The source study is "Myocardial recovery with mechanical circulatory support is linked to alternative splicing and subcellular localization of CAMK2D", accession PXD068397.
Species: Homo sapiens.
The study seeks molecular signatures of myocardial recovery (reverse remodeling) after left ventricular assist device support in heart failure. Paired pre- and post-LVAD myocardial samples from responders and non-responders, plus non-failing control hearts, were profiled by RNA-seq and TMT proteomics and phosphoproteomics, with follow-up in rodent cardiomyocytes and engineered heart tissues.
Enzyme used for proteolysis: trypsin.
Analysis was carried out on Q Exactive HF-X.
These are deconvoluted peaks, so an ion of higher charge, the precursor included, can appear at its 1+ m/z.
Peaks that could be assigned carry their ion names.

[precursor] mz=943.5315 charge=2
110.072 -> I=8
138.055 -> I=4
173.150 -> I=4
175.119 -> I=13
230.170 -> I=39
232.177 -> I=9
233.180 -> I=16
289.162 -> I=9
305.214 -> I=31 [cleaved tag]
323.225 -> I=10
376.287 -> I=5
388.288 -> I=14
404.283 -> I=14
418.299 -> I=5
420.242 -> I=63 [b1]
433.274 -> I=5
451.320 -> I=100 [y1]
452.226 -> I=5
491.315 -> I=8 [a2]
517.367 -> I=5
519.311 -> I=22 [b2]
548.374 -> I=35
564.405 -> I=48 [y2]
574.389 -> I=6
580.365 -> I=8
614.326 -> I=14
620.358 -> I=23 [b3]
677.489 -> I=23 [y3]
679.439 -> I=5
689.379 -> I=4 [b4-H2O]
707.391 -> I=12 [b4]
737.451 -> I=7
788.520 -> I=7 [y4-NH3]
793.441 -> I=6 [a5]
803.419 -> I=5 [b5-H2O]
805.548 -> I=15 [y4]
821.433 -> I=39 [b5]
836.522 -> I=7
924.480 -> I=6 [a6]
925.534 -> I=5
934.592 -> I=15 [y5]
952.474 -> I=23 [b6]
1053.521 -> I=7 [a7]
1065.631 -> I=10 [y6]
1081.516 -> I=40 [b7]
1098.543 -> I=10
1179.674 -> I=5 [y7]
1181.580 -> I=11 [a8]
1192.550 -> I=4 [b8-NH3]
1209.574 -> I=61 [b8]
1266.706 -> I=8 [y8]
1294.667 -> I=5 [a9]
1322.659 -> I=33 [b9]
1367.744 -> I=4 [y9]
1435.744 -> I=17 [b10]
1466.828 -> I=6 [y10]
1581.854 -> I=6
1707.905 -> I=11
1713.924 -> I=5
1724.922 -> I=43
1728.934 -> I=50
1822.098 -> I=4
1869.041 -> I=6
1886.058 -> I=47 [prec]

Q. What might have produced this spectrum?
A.
- (tmtpro)-DVTSNMEQIIK(tmtpro): 0.99

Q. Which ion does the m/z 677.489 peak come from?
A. For m/z 677.489, the assignment is y3: the last 3 residues (IIK), charge 1+.

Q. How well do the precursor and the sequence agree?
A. The computed m/z is 943.5311; the error is therefore +0.5 ppm.

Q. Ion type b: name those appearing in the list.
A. b1, b2, b3, b4, b5, b6, b7, b8, b9 and b10.